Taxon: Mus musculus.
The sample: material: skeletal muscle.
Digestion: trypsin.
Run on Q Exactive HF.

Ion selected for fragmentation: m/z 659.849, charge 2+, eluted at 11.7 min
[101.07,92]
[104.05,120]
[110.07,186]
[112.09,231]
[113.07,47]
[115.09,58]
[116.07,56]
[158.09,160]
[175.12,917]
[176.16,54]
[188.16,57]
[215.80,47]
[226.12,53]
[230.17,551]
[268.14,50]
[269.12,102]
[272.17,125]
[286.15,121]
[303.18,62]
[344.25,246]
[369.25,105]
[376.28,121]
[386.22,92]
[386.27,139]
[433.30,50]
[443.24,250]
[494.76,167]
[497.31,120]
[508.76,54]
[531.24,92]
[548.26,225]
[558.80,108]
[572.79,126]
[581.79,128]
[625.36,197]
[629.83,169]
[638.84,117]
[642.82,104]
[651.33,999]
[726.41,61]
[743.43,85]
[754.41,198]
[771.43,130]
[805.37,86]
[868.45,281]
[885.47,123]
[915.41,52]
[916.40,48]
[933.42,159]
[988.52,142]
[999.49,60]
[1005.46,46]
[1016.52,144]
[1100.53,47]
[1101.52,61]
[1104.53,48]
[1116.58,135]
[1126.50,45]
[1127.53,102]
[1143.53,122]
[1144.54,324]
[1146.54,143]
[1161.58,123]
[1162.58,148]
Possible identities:
  [TMT6plex]-RQQENMQR | high
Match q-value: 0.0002
Source protein: Eukaryotic translation initiation factor 3 subunit H (Eif3h, Q91WK2)
Order not shown by the fragments: Q3-E4
Marked peaks: p-NH3++ = 651.33 | y1 = 175.12 | cleaved tag = 230.17 | b5-NH3 = 868.45 | b5++ = 443.24 | immonium R-NH3 = 112.09 | y4 = 548.26 | b4-NH3 = 754.41 | b3-NH3 = 625.36 | y1-NH3 = 158.09 | y7 = 933.42 | b6 = 1016.52 | a6 = 988.52 | b1 = 386.27 | b4 = 771.43 | b7++ = 572.79 | b5 = 885.47 | y2-NH3 = 286.15 | b2-NH3 = 497.31 | immonium M = 104.05 | b4++ = 386.22 | immonium Q = 101.07 | y4-NH3 = 531.24 | y6 = 805.37 | y2 = 303.18 | b6-NH3 = 999.49 | b6++ = 508.76 | y7-H2O = 915.41 | y7-NH3 = 916.40